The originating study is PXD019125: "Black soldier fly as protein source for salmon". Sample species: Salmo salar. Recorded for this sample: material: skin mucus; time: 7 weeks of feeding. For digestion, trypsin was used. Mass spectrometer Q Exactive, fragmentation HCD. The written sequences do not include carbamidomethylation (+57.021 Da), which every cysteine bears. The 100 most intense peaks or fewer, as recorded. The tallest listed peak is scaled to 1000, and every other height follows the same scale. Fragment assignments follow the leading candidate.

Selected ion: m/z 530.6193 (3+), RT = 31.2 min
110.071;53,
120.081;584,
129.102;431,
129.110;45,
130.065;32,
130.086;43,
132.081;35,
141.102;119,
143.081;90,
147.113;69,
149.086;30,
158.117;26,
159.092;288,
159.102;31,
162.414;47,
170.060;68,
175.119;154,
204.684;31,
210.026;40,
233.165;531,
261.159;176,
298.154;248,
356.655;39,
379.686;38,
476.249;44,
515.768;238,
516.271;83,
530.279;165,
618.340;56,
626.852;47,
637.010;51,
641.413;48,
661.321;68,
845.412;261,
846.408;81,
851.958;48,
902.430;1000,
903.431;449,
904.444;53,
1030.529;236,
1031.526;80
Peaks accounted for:
- imm. F, 120.081
- imm. W, 159.092
- y1, 175.119
- a2, 233.165
- b2, 261.159
- y4, 476.249
- y10^2+, 515.768
- y10^2+ iso1, 516.271
- y6, 661.321
- y8, 845.412
- y8 iso1, 846.408
- y9, 902.430
- y9 iso1, 903.431
- y10, 1030.529
- y10 iso1, 1031.526
Match: IFIWKGPSANTAER - firm
Modified residues: none | Theoretical neutral mass: 1588.8362 Da | Explained intensity: 68% | Backbone bonds with an ion: 7 of 13 | Source protein: Macrophage-capping protein (LOC106560322, A0A1S3KJ37) | Position in protein: 286-299 | Protein's organism: Salmo salar | Observed mass: 1588.836 Da | Order taken from the database: I1-F2, I3-W4, P7-S8, A9-N10, T11-E13